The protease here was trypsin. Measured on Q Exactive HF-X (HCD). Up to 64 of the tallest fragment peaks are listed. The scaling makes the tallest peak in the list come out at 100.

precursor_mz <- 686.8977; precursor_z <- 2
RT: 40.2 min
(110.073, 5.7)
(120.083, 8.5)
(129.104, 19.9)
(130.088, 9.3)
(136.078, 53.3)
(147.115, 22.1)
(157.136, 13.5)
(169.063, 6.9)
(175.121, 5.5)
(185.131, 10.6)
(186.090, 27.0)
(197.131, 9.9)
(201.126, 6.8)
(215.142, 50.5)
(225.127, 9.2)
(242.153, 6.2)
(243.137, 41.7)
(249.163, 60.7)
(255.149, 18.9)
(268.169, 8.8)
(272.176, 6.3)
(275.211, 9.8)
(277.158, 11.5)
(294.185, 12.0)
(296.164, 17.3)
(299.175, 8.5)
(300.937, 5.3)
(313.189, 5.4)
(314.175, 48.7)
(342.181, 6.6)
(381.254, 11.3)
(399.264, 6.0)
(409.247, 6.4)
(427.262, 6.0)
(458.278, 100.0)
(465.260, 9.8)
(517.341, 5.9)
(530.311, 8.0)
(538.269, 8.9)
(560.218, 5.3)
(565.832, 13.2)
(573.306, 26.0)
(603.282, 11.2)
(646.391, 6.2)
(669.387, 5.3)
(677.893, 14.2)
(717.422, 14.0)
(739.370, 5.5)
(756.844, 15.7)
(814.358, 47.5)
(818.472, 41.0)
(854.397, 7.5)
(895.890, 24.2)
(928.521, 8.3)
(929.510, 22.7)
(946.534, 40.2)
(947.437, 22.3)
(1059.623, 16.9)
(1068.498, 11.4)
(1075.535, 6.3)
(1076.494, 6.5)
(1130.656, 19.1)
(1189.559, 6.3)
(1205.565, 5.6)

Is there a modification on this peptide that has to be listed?
No, nothing to report.

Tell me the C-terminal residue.
Lysine (K).

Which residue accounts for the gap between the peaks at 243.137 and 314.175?
Difference 71.038, in line with alanine (A) (residue mass 71.037).

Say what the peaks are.
* 147.115 = y1 +K
* 275.211 = y2 +K
* 517.341 = y4 +EL
* 646.391 = y5 +E
* 717.422 = y6 +A
* 818.472 = y7 +T
* 946.534 = y8 +Q
* 1059.623 = y9 +I
* 530.311 = y9^2
* 1130.656 = y10 +A
* 565.832 = y10^2
* 243.137 = b2 +EL
* 314.175 = b3 +A
* 427.262 = b4 +I
* 129.104 = y1-H2O
* 130.088 = y1-NH3
* 928.521 = y8-H2O
* 929.510 = y8-NH3
* 465.260 = y8-NH3^2
* 225.127 = b2-H2O
* 296.164 = b3-H2O
* 409.247 = b4-H2O
* 215.142 = a2
* 399.264 = a4
* 677.893 = precursor-H2O^2
* 313.189 = int. AIQ

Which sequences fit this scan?
ELAIQTAEELKK
Posterior probability: 0.99
Other possibilities: -